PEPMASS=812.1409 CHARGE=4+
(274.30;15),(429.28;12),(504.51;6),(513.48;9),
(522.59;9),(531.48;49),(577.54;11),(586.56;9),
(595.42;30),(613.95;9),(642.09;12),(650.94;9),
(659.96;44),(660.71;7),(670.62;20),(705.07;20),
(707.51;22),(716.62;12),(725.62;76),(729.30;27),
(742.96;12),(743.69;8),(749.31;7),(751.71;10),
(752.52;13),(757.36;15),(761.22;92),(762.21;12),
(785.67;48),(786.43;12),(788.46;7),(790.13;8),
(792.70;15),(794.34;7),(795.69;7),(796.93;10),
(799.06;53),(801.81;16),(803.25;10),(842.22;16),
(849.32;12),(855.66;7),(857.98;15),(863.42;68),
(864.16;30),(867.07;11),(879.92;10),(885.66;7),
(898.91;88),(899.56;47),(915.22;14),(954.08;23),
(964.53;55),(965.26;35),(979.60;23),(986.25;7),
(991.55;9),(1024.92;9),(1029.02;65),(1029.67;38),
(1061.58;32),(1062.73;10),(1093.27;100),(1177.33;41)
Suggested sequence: DVMQNHLLQM(+15.99)LC(+71.04)LVAMEKPASTNSDDVR, more likely than not or DVM(+15.99)QNHLLQMLC(+71.04)LVAMEKPASTNSDDVR, less likely
The peaks do not settle the modification site.
From protein: Glucose-6-phosphate 1-dehydrogenase (G6PD, P11413)
Ions assigned (first sequence):
* 274.30 = y2 +VR
* 504.51 = y4 +DD
* 964.53 = y9
* 1061.58 = y10 +P
* 595.42 = y11^2 +K
* 659.96 = y12^2 +E
* 761.22 = y14^2 +AM
* 867.07 = y16^2 +LV
* 954.08 = y17^2 +C(+71.04)
* 613.95 = b10^2
* 670.62 = b11^2 +L
* 757.36 = b12^2 +C(+71.04)
* 863.42 = b14^2 +LV
* 898.91 = b15^2 +A
* 1029.02 = b17^2 +ME
* 1093.27 = b18^2 +K
* 729.30 = b18^3
* 1177.33 = b20^2 +PA
* 788.46 = y7-H2O
* 725.62 = y13^2 or b6
* 1062.73 = y10+i

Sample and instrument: Taxonomy: Homo sapiens. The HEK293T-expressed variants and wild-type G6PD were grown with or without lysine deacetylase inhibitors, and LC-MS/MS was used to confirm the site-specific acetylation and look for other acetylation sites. Conditions of this sample: strain: HEK293T; material: Flag-immunopurified G6PD from cells; genotype: G6PD site-specific acetyl-lysine K89; extract: in-gel trypsin digest of G6PD band. Protease: trypsin. Instrument = LTQ Orbitrap; fragmentation = CID. Fragments were measured at unit resolution, so match them within 0.5 m/z.